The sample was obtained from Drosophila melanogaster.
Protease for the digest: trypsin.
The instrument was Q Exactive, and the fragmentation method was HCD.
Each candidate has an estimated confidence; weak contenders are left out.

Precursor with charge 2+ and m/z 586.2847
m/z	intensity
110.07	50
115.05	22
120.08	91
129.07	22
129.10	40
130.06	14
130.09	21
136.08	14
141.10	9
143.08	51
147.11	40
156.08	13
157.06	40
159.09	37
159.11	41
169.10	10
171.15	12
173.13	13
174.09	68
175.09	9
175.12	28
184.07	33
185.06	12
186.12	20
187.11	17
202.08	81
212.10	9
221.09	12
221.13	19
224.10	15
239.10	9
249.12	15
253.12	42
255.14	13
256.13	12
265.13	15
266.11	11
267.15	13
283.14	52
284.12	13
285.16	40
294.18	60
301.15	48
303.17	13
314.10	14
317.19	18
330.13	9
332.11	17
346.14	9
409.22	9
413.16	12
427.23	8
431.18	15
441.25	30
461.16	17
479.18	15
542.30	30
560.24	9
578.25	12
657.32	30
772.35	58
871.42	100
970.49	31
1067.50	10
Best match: NSVVDDTFFK
Confidence in the match: 99%
Molecular formula: C53H78N12O18
Calculated mass: 1170.5557 Da
Explained intensity: 60%
Bond coverage: 8 of 9
Residues whose order the peaks leave open: N1-S2
Explained peaks: 871.42 y7 | 120.08 immonium F | 202.08 b2 | 174.09 a2 | 294.18 y2 | 772.35 y6 | 283.14 b3-H2O | 301.15 b3 | 159.11 internal SV-CO | 147.11 y1 | 129.10 y1-H2O | 184.07 b2-H2O | 970.49 y8 | 542.30 y4 | 657.32 y5 | 441.25 y3 | 130.09 y1-NH3 | 221.13 internal TF-CO | 187.11 internal SV | 332.11 internal DDT | 479.18 internal DDTF | 431.18 internal VDDT | 249.12 internal TF | 314.10 internal DDT-H2O | 284.12 b3-NH3 | 185.06 b2-NH3 | 169.10 internal SV-H2O | 330.13 internal VDD